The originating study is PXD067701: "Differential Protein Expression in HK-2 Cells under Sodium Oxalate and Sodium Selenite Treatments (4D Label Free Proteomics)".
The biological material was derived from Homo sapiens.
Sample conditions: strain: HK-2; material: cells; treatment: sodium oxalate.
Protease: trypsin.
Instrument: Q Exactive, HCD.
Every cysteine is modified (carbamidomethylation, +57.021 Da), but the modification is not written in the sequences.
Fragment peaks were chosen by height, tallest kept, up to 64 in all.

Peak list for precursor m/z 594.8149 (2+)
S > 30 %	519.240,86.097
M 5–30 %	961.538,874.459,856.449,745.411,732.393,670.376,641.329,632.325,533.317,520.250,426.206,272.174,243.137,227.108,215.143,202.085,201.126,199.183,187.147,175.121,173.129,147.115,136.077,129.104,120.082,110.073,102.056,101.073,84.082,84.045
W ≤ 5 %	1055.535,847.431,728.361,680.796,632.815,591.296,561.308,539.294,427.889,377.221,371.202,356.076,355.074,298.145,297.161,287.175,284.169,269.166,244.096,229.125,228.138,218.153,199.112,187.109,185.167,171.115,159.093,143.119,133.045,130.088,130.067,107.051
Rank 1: GGSLEIIPCSR (prob. 99%)
PTMs: only the fixed ones
Molecular formula: C49H85N15O17S
Calculated mass: 1187.5969 Da
Precursor mass error: +15.5 ppm
Bonds covered: 6 of 10
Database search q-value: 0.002
Peaks accounted for: imm E-H2O at 84.05 | imm L/I at 86.10 | imm E at 102.06 | imm C(cam) at 133.05 | int SL-CO at 173.13 | y1+ at 175.12 | int SL at 201.13 | b3+ at 202.09 | int LE-CO at 215.14 | int LE at 243.14 | b4-H2O+ at 297.16 | b5-H2O+ at 426.21 | y4+ at 519.24 | y5+ at 632.33 | y6+ at 745.41 | y7-H2O+ at 856.45 | y7+ at 874.46